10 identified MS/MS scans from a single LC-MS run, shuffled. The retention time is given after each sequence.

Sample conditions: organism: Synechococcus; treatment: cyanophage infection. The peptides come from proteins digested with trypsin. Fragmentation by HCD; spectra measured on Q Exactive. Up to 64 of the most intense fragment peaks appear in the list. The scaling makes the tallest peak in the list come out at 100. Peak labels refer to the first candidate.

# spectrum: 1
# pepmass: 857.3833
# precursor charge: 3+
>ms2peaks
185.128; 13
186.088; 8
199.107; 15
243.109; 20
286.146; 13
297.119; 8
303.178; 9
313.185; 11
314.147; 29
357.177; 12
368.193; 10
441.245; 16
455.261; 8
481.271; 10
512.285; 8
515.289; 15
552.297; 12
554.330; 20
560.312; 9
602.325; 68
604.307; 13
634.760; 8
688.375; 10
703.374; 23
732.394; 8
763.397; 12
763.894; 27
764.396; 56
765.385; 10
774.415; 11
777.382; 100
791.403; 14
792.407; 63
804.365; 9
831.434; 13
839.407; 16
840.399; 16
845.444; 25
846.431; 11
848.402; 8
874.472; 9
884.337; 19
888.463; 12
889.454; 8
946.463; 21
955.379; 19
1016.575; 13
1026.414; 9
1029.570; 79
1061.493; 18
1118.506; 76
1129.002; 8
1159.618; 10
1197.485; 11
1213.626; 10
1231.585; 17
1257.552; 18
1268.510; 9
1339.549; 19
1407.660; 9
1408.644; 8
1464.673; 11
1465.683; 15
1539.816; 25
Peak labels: b2 186.088; b3 243.109; y2-NH3 286.146; b4-NH3 297.119; y2 303.178; internal AALG 313.185; b4 314.147; internal ALGD 357.177; y5 602.325; y6 703.374; y7 831.434; y8 946.463; y9 1061.493; y10 1118.506; y23 2+ 1129.002; b14 1197.485; y11 1231.585; b15 1268.510; b16 1339.549
Putative peptide: GQGAPGQGDGEGGEAALGDDQTPTTQR [99%]
tR = 90.9 min

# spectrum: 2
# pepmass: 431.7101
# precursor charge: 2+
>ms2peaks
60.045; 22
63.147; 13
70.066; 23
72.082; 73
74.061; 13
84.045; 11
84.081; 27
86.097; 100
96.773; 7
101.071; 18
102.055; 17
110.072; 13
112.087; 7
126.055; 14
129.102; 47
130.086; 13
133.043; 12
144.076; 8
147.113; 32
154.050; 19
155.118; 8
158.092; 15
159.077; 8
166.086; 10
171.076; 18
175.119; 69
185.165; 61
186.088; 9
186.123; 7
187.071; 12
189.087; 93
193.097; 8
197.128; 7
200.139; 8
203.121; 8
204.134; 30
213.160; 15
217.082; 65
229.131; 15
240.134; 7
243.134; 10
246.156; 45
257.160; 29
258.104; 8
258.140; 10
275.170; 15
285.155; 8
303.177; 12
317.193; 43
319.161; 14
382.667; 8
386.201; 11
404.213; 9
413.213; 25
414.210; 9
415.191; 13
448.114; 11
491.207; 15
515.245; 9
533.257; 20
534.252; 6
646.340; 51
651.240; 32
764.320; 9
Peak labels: a1 60.045; immonium E-H2O 84.045; immonium K-NH3 84.081; immonium L/I 86.097; immonium Q 101.071; immonium E 102.055; y1-H2O 129.102; y1-NH3 130.086; y1 147.113; a2 189.087; b2 217.082; y2-H2O 257.160; y2 275.170; y3-H2O 386.201; y3 404.213; y4-H2O 515.245; y4 533.257; y5 646.340
Putative peptide: SELEEQK [99%]
tR = 44.2 min

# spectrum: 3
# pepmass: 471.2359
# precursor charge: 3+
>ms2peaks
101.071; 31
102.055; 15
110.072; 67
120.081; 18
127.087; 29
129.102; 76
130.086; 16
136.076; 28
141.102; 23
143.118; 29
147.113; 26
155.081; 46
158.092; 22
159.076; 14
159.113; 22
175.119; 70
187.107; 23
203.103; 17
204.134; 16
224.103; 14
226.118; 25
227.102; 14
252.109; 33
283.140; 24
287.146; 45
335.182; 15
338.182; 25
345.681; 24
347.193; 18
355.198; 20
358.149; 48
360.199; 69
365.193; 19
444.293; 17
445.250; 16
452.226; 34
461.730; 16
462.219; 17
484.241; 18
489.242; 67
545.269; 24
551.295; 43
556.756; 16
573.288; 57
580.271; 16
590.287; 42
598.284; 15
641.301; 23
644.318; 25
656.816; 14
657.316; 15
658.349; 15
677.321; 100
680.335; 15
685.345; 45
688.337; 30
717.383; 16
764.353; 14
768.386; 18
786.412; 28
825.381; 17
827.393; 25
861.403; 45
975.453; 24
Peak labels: immonium Q 101.071; immonium E 102.055; immonium H 110.072; y1-NH3 158.092; a2 159.113; y1 175.119; b2 187.107; internal SIH 338.182; y3 360.199; internal IHN 365.193; internal SIHN 452.226; y4 489.242; b5 551.295; y10 2+ 556.756; y5 590.287; y12 2+ 656.816; y12 2+ M+1 657.316; y6 677.321; y7 764.353; y8 861.403; y9 975.453
Putative peptide: VSIHNPSSTEGQR [99%]
tR = 53.5 min

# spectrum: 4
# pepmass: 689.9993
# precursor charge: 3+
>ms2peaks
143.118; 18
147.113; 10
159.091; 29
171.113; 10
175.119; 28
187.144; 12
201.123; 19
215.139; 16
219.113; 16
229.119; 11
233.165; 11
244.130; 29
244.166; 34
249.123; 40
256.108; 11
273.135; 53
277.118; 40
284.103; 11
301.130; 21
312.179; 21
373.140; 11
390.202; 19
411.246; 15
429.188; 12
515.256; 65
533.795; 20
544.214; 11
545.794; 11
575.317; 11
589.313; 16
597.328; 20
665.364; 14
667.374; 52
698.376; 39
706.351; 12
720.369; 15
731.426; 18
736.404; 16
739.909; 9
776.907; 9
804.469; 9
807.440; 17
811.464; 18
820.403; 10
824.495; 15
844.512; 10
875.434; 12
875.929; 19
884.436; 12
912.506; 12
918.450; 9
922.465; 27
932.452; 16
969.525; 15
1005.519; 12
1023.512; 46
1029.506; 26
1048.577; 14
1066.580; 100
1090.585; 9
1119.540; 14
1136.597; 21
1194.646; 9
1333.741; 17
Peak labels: internal LG-CO 143.118; immonium W 159.091; internal LG 171.113; y1 175.119; internal TI-CO 187.144; internal DL-CO 201.123; internal TI 215.139; internal DL 229.119; a2 273.135; b2-NH3 284.103; b2 301.130; y2 312.179; y3 411.246; b3 429.188; y9 2+ 533.795; b4 544.214; y10-NH3 2+ 589.313; y4 597.328; y5 698.376; y12 2+ 706.351; y6 811.464; y14 2+ 820.403; y15-H2O 2+ 875.434; y15-NH3 2+ 875.929; y15 2+ 884.436; y7 912.506; y8 969.525; y9-H2O 1048.577; y9 1066.580; y10 1194.646
Putative peptide: NWQDLGC(+57.02)QPGTITWVHR [99%]
tR = 161.0 min

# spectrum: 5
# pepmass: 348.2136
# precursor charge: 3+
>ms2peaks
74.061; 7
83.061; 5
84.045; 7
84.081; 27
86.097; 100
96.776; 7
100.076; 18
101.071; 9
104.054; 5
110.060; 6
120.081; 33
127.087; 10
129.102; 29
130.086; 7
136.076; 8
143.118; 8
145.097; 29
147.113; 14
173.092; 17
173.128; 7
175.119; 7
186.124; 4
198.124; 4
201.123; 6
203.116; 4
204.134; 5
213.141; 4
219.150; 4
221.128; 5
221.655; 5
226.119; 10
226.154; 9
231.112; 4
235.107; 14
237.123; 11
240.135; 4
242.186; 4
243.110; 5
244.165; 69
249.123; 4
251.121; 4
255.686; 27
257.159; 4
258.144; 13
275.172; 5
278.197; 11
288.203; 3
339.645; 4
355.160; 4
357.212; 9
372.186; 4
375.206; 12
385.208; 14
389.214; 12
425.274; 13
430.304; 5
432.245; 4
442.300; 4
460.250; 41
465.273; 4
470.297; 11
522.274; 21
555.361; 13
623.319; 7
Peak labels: y1 2+ 74.061; immonium Q-NH3 84.045; immonium K-NH3 84.081; immonium L/I 86.097; immonium Q 101.071; y1-H2O 129.102; y1-NH3 130.086; y1 147.113; b2 242.186; y2-H2O 257.159; y2-NH3 258.144; y2 275.172; b3 357.212; y3-NH3 372.186; y3 389.214; a4 442.300; y4 460.250; y8 2+ 465.273; b4 470.297
Putative peptide: LKDLLANQK [99%]
tR = 69.7 min

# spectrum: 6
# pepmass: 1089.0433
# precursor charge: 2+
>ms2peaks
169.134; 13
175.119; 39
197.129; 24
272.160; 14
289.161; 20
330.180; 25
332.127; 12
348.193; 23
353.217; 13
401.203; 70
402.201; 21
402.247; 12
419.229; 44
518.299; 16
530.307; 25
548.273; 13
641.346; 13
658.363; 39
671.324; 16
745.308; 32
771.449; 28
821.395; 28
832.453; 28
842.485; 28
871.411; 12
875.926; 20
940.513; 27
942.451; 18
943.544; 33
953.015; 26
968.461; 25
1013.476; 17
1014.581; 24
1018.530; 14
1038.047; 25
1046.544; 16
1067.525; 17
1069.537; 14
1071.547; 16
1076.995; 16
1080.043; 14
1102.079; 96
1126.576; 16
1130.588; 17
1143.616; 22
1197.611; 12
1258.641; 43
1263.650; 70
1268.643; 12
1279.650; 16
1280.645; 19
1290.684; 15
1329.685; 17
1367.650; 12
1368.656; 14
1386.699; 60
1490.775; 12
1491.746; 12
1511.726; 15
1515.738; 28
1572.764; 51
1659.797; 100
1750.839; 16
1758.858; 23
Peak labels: y1 175.119; internal SLA 272.160; y2 289.161; b3-H2O 330.180; b3 348.193; y3 402.247; b4 419.229; b5 518.299; y4 530.307; y5 658.363; y6 771.449; y16-H2O 2+ 821.395; y7 842.485; y8 943.544; y9 1014.581; precursor-H2O 2+ 1080.043; y10-NH3 1126.576; y10 1143.616; y11 1258.641; y12 1329.685; y13 1386.699; y14 1515.738; y15 1572.764; y16 1659.797; y17 1758.858
Putative peptide: FSLAVSGEGADEATALQQLNR [99%]
tR = 178.5 min

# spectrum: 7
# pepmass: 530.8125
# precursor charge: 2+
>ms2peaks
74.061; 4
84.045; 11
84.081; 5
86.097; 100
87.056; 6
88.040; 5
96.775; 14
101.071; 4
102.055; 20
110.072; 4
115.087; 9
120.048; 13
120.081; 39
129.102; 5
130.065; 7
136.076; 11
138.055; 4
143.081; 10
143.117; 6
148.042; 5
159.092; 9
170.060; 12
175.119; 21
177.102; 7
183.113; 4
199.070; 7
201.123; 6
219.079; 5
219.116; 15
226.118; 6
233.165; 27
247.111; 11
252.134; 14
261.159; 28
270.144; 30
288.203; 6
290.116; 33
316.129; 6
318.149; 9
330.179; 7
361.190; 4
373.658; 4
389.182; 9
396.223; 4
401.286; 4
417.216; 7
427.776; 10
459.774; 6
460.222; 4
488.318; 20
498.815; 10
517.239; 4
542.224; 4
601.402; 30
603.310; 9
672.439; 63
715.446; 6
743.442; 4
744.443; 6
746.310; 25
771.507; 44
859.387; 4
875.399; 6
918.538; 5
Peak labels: immonium L/I 86.097; a2 115.087; b2 143.081; y1 175.119; internal LS-H2O 183.113; internal LS 201.123; internal AM(+15.99) 219.079; internal M(+15.99)V-CO 219.116; b3-CH4SO 226.118; internal M(+15.99)V 247.111; y2 288.203; b3 290.116; internal AM(+15.99)V 318.149; a4 361.190; b4 389.182; b5-CH4SO 396.223; y3 401.286; y8-CH4SO 2+ 427.776; y8 2+ 459.774; b5 460.222; y4 488.318; precursor-CH4SO 2+ 498.815; y5 601.402; y6 672.439; y7 771.507; y8 918.538
Putative peptide: AAM(+15.99)VALSLLR [99%]
tR = 147.2 min

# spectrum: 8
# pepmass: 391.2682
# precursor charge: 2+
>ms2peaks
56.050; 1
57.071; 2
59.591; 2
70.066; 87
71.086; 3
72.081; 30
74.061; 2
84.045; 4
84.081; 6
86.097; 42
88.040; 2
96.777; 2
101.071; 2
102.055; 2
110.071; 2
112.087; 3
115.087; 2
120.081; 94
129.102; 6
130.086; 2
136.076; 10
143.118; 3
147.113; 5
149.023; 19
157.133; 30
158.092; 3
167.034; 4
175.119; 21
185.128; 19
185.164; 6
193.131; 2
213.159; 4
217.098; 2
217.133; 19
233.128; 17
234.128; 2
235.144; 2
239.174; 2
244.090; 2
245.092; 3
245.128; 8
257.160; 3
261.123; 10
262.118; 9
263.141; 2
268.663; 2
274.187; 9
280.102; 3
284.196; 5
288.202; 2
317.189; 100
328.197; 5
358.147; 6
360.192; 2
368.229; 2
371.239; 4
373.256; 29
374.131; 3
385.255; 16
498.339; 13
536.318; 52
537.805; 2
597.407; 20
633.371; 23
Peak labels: immonium P 70.066; immonium V 72.081; immonium L/I 86.097; immonium R-NH3 112.087; a2 157.133; y1-NH3 158.092; y1 175.119; b2 185.128; b3 284.196; y2 288.202; y3-NH3 368.229; y3 385.255; y4 498.339; y5 597.407
Putative peptide: ALVLPIR [90%] or ALVLPLR [5%]
The sequence fits with Ile and with Leu.
tR = 134.7 min

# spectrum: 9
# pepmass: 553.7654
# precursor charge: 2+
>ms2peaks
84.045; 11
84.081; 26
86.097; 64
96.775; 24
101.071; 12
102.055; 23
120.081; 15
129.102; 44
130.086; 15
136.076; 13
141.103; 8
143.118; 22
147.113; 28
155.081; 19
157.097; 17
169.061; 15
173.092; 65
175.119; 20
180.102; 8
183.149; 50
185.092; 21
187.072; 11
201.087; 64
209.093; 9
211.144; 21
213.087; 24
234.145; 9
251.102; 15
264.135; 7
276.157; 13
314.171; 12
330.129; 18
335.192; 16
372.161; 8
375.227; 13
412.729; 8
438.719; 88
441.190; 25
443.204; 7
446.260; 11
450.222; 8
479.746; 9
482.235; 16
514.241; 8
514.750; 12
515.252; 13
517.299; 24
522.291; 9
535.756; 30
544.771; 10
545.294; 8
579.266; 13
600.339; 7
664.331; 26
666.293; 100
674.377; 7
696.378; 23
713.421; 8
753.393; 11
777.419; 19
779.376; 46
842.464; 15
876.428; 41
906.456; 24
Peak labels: immonium E-H2O 84.045; immonium K-NH3 84.081; immonium L/I 86.097; immonium E 102.055; y1-H2O 129.102; y1-NH3 130.086; y1 147.113; b2-H2O 213.087; y2 234.145; y3 335.192; y8 2+ 438.719; y4 450.222; y9 2+ 482.235; y5 579.266; y6 666.293; y7 779.376; y8 876.428
Putative peptide: (+42.01)-TSPISEDTSK [99%]
Likely co-fragmented peptide: AEELM(+15.99)AAVEK [z=2] - b2 201.087; y2 276.157; b3 330.129; y4 446.260; y5 517.299; y6 664.331; y7 777.419; y8 906.456
tR = 80.4 min

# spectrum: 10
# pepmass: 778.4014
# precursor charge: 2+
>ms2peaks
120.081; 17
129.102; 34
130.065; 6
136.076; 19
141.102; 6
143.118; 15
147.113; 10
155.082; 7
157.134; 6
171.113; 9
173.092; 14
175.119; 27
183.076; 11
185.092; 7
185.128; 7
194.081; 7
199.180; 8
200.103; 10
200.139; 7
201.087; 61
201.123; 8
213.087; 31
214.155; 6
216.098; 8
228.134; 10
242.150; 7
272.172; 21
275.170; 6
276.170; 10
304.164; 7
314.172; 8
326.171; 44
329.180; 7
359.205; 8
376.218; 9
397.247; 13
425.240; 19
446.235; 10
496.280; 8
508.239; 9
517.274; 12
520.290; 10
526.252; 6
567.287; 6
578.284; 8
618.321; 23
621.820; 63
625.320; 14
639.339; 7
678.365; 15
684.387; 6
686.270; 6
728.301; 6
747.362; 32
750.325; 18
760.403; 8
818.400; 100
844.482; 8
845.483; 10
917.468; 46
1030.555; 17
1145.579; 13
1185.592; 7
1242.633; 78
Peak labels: internal VA-CO 143.118; internal AL-CO 157.134; internal VA 171.113; a2 173.092; y1 175.119; b2-H2O 183.076; internal SP 185.092; internal AL 185.128; b2 201.087; internal PD 213.087; y2 272.172; b3 314.172; internal LPD 326.171; y3 359.205; internal PDLV 425.240; y4 446.235; internal PDLVA 496.280; b5-H2O 508.239; y5 517.274; b5 526.252; y6 618.321; y12 2+ 621.820; internal PDLVAE 625.320; b6 639.339; y13 2+ 678.365; y7 747.362; y8 818.400; y9 917.468; y10 1030.555; y11 1145.579; y12 1242.633
Putative peptide: EALPDLVAETASSPR [99%]
tR = 153.9 min